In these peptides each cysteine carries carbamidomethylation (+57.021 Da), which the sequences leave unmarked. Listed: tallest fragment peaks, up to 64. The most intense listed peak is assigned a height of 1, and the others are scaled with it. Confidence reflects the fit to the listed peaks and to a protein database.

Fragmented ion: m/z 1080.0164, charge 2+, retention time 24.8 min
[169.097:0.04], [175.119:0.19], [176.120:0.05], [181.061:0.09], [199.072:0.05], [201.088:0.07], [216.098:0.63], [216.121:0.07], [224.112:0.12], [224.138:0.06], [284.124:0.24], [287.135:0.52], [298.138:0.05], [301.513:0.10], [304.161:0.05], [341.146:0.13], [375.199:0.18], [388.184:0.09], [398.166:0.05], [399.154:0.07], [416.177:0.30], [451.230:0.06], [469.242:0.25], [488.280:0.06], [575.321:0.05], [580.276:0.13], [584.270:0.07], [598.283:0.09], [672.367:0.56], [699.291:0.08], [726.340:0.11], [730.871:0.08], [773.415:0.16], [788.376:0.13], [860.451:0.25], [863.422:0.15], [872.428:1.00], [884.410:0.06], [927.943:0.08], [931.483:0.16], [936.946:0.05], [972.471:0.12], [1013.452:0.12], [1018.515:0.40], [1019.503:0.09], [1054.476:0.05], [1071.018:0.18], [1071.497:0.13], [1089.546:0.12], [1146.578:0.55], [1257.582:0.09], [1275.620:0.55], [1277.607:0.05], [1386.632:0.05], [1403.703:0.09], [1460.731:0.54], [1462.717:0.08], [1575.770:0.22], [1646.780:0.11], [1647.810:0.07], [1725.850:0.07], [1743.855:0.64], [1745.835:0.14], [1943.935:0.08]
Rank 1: SQAEPADGKEGASASTPSLAER
Chance of being right: 0.99
Calculated mass: 2158.0138 Da
Error: +2.1 ppm
Matched intensity: 88%
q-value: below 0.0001
Observed mass: 2158.018 Da
Order not shown by the fragments: S1-Q2
Ions assigned: 175.12 y1 | 304.16 y2 | 375.20 y3 | 488.28 y4 | 575.32 y5 | 672.37 y6 | 773.42 y7 | 860.45 y8 | 931.48 y9 | 1018.52 y10 | 1089.55 y11 | 1146.58 y12 | 1275.62 y13 | 1403.70 y14 | 1460.73 y15 | 730.87 y15²⁺ | 1575.77 y16 | 788.38 y16²⁺ | 1646.78 y17 | 1743.86 y18 | 872.43 y18²⁺ | 936.95 y19²⁺ | 1943.94 y20 | 972.47 y20²⁺ | 216.10 b2 | 287.14 b3 | 416.18 b4 | 584.27 b6 | 699.29 b7 | 884.41 b9 | 1013.45 b10 | 1386.63 b15 | 1725.85 y18-H2O | 863.42 y18-H2O²⁺ | 927.94 y19-H2O²⁺ | 199.07 b2-NH3 | 398.17 b4-H2O | 399.15 b4-NH3 | 388.18 a4 | 1071.02 precursor-H2O²⁺ | 1071.50 precursor-NH3²⁺ | 169.10 internal-PA | 201.09 internal-AE | 284.12 internal-PAD | 298.14 internal-AEP | 341.15 internal-PADG | 469.24 internal-PADGK | 598.28 internal-PADGKE

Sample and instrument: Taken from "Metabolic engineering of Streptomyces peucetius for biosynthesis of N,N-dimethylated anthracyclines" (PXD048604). Species: Streptomyces peucetius subsp. caesius. Protein digestion was performed with trypsin. Peptides were fragmented with HCD and the spectra were recorded on Q Exactive HF.